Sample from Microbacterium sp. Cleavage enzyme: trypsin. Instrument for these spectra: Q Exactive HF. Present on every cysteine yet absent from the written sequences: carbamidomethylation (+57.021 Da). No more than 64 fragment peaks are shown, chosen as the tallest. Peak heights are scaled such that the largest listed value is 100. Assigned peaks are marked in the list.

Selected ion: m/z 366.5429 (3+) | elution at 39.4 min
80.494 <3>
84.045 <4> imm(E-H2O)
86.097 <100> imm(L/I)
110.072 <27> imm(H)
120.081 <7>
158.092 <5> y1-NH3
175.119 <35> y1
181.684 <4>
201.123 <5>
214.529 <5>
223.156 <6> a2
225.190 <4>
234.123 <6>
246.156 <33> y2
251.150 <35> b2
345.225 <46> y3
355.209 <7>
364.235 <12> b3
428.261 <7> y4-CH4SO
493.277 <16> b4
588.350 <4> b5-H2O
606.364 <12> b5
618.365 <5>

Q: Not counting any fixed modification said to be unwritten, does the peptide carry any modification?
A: Yes, record oxidation on M6.

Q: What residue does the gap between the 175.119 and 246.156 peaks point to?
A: A difference of 71.037 is observed; it matches alanine (A), residue mass 71.037.

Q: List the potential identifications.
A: LHLELM(ox)VAR, almost certain

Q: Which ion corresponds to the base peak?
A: For m/z 86.097, the assignment is imm(L/I): the immonium ion of leucine or isoleucine.